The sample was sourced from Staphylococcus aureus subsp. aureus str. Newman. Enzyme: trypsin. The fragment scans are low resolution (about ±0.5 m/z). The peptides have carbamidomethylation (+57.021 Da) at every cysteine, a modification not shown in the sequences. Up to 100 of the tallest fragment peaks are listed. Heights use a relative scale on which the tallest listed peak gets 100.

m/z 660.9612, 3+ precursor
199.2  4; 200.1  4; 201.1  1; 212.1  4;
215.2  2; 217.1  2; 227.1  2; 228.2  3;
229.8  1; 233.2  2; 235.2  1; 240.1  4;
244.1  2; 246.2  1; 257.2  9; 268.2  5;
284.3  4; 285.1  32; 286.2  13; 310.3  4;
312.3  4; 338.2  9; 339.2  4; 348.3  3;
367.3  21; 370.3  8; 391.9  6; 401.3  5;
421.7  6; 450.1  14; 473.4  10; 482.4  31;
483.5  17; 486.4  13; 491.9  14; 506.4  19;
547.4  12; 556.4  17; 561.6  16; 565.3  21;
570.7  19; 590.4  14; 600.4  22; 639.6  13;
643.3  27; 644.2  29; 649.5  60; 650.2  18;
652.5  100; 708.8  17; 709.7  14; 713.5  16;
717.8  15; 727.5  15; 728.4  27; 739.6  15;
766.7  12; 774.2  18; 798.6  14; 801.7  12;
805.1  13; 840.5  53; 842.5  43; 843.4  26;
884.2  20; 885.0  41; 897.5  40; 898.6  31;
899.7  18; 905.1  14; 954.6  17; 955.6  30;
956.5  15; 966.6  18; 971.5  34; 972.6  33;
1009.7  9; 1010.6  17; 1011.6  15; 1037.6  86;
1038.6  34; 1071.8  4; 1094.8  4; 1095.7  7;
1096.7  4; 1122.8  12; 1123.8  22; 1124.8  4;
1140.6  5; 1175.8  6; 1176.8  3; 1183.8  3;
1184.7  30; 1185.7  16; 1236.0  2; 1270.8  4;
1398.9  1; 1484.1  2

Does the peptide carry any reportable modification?
No, there is none to report.

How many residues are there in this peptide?
It has 17 residues.

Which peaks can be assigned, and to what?
y5+ (565.3) | y6+ +Y (728.4) | y7+ +N (842.5) | y7++ (421.7) | y8+ +E (971.5) | y8++ (486.4) | y10++ +DI (600.4) | y14++ (801.7) | b5++ (285.1) | b7++ +VD (391.9) | b8+ +D (897.5) | b9+ +I (1010.6) | b10++ +E (570.7) | b12++ +NY (708.8) | b13++ +D (766.7) | b10-H2O++ (561.6) | y7+ M+1 (843.4)

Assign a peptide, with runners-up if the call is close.
EHLTSVDDIENYDSTDK
How sure: almost certain
Alternatives: nothing close

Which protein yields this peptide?
Pyruvate ferredoxin oxidoreductase, beta subunit (porB, A0A0H3KCH0), residues 213 to 229.

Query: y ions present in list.
y5, y6, y7, y8, y10 and y14.

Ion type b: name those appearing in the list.
b5, b7, b8, b9, b10, b12 and b13.